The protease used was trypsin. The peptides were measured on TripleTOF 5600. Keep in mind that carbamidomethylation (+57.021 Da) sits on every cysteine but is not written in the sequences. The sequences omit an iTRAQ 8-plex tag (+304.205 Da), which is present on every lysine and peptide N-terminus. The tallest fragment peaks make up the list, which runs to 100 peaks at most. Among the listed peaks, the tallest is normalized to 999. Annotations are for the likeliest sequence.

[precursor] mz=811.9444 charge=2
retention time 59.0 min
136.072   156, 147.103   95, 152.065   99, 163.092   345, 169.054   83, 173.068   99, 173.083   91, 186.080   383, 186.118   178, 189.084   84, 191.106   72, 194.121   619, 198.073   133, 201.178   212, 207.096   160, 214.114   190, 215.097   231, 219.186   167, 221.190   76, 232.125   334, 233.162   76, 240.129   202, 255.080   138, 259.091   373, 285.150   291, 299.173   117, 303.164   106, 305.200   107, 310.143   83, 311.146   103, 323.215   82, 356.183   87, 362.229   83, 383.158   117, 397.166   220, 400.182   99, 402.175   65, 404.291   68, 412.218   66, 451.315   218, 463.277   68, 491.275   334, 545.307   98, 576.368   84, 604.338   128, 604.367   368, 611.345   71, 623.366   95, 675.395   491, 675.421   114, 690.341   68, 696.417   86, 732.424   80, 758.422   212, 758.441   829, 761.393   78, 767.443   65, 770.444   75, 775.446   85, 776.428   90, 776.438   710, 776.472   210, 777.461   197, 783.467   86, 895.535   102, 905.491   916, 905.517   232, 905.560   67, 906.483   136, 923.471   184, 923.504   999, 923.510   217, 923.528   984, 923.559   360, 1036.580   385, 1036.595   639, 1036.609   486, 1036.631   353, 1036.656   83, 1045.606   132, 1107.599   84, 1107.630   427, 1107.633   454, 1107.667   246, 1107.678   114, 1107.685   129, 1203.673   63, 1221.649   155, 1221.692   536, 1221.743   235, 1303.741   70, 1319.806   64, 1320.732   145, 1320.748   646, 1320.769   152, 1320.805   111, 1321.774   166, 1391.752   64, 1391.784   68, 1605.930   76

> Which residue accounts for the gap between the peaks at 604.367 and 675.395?
The spacing comes out at 71.028. That corresponds to alanine (A), residue mass 71.037.

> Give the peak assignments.
| m/z | ion |
|---|---|
| 232.125 | y(2) |
| 303.164 | y(3) |
| 362.229 | b(1) |
| 463.277 | a(2) |
| 491.275 | b(2) |
| 576.368 | a(3) |
| 604.367 | b(3) |
| 675.395 | b(4) |
| 758.441 | b(5)-H2O |
| 776.438 | b(5) |
| 905.491 | b(6)-H2O |
| 923.510 | b(6) |
| 1036.595 | b(7) |
| 1107.633 | b(8) |
| 1203.673 | b(9)-H2O |
| 1221.692 | b(9) |
| 1303.741 | b(10)-NH3 |
| 1320.748 | b(10) |
| 1391.784 | b(11) |

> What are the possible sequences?
#1 GELATFLANVANV [99%]

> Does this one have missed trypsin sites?
Missed cleavages: none.

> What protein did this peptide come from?
2-oxoglutarate-dependent dioxygenase DAO (Ahy_B02g060464, A0A445AIN4), residues 297 to 309.

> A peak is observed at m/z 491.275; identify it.
Assignment for m/z 491.275: b(2), i.e. the first 2 residues (GE), charge 1+.